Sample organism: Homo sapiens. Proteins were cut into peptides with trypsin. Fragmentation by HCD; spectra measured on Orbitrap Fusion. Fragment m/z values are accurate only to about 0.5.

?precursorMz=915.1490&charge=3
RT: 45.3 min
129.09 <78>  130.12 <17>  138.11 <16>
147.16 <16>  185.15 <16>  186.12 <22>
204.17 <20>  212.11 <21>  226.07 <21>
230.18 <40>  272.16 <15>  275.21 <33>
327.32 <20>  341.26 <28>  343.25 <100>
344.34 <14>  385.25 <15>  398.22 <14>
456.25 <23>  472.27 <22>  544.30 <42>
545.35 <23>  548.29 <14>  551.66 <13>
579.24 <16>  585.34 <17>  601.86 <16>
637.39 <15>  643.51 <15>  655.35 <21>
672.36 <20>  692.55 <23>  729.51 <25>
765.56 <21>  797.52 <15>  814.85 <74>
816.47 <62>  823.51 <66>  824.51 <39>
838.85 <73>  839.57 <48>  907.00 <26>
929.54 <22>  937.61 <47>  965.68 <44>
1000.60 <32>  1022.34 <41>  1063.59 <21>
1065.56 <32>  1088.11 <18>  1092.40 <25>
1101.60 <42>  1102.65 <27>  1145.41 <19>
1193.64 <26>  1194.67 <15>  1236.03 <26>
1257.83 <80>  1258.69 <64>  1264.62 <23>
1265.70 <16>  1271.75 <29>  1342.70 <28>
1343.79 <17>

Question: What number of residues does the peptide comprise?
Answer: 28 residues.

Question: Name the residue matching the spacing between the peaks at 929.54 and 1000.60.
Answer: The gap is 71.06, which matches alanine (A), residue mass 71.04.

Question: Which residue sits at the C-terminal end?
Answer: K, that is, lysine.

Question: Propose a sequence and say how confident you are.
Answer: TKPQDMISAGGESVAGITAISGKPGDKK
Confidence in the match: firm, 99%

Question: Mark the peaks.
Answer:
147.16  y1+
275.21  y2+
138.11  y2++
544.30  y5+
729.51  y7+
816.47  y8+
929.54  y9+
1000.60  y10+
1101.60  y11+
1271.75  y13+
1342.70  y14+
965.68  y21++
1022.34  y22++
1145.41  y24++
1257.83  y26++
838.85  y26+++
230.18  b2+
327.32  b3+
765.56  b16++
129.09  y1-H2O+
655.35  y6-NH3+
212.11  b2-H2O+
692.55  b14-H2O++
672.36  y6+ or y14++
1102.65  y11+ M+1
1343.79  y14+ M+1

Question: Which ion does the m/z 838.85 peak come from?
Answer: The annotation at m/z 838.85 is y26+++, which stands for the last 26 residues (PQDMISAGGESVAGITAISGKPGDKK), charge 3+.

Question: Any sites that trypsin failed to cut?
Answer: n = 1; after K27.

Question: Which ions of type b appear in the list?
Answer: b2, b3 and b16.

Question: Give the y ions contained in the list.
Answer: y1, y2, y5, y7, y8, y9, y10, y11, y13, y14, y21, y22, y24 and y26.